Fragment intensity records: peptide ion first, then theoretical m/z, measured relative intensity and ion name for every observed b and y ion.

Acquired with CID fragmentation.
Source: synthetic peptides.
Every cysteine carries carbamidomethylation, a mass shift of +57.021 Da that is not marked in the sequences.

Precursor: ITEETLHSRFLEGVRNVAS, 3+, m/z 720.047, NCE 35
215.139: 2 b2
344.182: 1 b3
473.224: 3 b4
534.278: 13 b9(2+)
546.299: 7 y5
574.272: 6 b5
607.812: 13 b10(2+)
624.346: 10 y11(2+)
645.368: 11 y6
664.354: 22 b11(2+)
667.862: 37 y12(2+)
687.356: 8 b6
702.389: 70 y7
728.875: 9 b12(2+)
736.392: 42 y13(2+)
757.386: 4 b13(2+)
792.934: 28 y14(2+)
806.920: 3 b14(2+)
824.415: 7 b7
831.432: 17 y8
843.458: 44 y15(2+)
884.971: 3 b15(2+)
907.979: 43 y16(2+)
911.447: 3 b8
941.992: 4 b16(2+)
944.516: 6 y9
972.500: 100 y17(2+)
991.526: 18 b17(2+)
1023.024: 43 y18(2+)
1027.045: 22 b18(2+)
1091.584: 4 y10

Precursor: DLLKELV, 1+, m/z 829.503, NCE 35
342.202: 12 b3
470.297: 14 b4
488.308: 12 y4
599.340: 48 b5
601.392: 8 y5
712.424: 100 b6
714.476: 9 y6

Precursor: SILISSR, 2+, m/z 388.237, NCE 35
201.123: 35 b2
262.151: 2 y2
288.179: 10 y5(2+)
314.207: 19 b3
349.183: 18 y3
427.292: 11 b4
462.267: 26 y4
514.324: 2 b5
575.351: 100 y5

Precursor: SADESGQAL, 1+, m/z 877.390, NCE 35
331.198: 3 y3
388.219: 2 y4
403.146: 2 b4
475.251: 13 y5
490.178: 6 b5
547.199: 3 b6
604.294: 7 y6
675.258: 49 b7
719.321: 27 y7
746.295: 100 b8

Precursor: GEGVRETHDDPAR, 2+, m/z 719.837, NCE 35
343.161: 78 b4
458.236: 23 y4
499.262: 3 b5
597.263: 2 b11(2+)
626.805: 25 y11(2+)
628.305: 4 b6
632.781: 2 b12(2+)
710.322: 20 y6
811.369: 3 y7
866.411: 2 b8
940.412: 2 y8
981.438: 44 b9
1096.513: 100 y9
1264.555: 2 b12

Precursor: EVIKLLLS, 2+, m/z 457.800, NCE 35
219.134: 100 y2
229.118: 32 b2
332.218: 16 y3
342.202: 6 b3
343.744: 39 y6(2+)
393.278: 6 y7(2+)
405.278: 23 b7(2+)
445.302: 58 y4
573.397: 97 y5
686.481: 61 y6
696.465: 16 b6
809.549: 39 b7

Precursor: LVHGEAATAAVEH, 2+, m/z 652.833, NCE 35
285.119: 2 y2
350.219: 4 b3
384.188: 4 y3
385.196: 1 y8(2+)
407.240: 1 b4
449.717: 3 y9(2+)
455.225: 2 y4
461.243: 1 b10(2+)
510.777: 2 b11(2+)
526.262: 2 y5
536.283: 4 b5
546.757: 100 y11(2+)
575.299: 1 b12(2+)
596.291: 3 y12(2+)
607.320: 5 b6
627.310: 3 y6
678.357: 3 b7
698.347: 2 y7
769.384: 4 y8
779.405: 1 b8
850.442: 1 b9
898.427: 3 y9
921.479: 4 b10
955.448: 11 y10
1020.547: 3 b11
1092.507: 1 y11
1149.590: 5 b12

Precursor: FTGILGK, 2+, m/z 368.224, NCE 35
204.134: 6 y2
249.123: 48 b2
317.218: 5 y3
419.229: 3 b4
430.302: 2 y4
487.324: 100 y5
532.313: 3 b5
588.372: 16 y6
589.334: 4 b6

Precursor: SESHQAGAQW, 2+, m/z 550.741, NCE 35
205.097: 31 y1
217.082: 3 b2
333.156: 15 y2
384.667: 4 b8(2+)
404.193: 3 y3
441.173: 4 b4
442.704: 3 y8(2+)
448.696: 33 b9(2+)
461.214: 7 y4
532.251: 8 y5
569.231: 7 b5
640.269: 21 b6
660.310: 3 y6
697.290: 9 b7
768.327: 42 b8
884.401: 8 y8
896.386: 100 b9

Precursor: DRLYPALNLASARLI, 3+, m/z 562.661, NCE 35
245.186: 5 y2
315.700: 2 y6(2+)
372.242: 2 y7(2+)
401.287: 11 y3
415.232: 10 b7(2+)
429.264: 7 y8(2+)
472.324: 51 y4
485.806: 3 y9(2+)
528.795: 100 b9(2+)
548.283: 8 b4
559.356: 2 y5
607.830: 37 b11(2+)
630.393: 59 y6
643.349: 5 b12(2+)
716.373: 6 b6
721.399: 42 b13(2+)
743.477: 5 y7
777.941: 71 b14(2+)
829.457: 8 b7
857.520: 3 y8
943.500: 18 b8

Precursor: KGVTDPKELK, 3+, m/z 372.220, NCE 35
260.197: 3 y2
299.663: 3 b6(2+)
307.697: 100 y5(2+)
428.232: 2 b8(2+)
465.269: 5 y8(2+)
484.774: 4 b9(2+)
493.779: 4 y9(2+)
501.267: 41 b5

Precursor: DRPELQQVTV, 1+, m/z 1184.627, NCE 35
498.231: 3 b4
611.315: 1 b5
739.373: 2 b6
867.432: 3 b7
913.499: 4 y8
966.500: 3 b8
1067.548: 5 b9
1069.600: 100 y9

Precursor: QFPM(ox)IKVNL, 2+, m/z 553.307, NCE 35
246.145: 6 y2
276.134: 14 b2
415.744: 100 y7(2+)
473.308: 23 y4
487.760: 23 b8(2+)
586.392: 6 y5
633.307: 6 b5
830.480: 49 y7
860.470: 6 b7